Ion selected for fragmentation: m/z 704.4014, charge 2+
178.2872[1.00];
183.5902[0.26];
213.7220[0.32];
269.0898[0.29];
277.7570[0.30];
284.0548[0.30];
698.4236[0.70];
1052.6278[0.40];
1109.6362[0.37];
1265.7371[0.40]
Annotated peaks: y7 at 698.4236, y11 at 1052.6278, y12 at 1109.6362
Top hit: GLQGPSGLPGLVGQK, about even
Precursor neutral mass: 1406.788 Da

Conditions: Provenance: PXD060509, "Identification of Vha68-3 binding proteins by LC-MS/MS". The sample is from Drosophila melanogaster. Sample conditions: strain: S2 cell line; material: cells; extract: anti-HA immunoprecipitate, in-gel digest. Digested with trypsin. Mass spectrometer: Orbitrap Fusion Lumos. Fragment peaks have been charge-reduced to 1+ wherever their charge could be determined.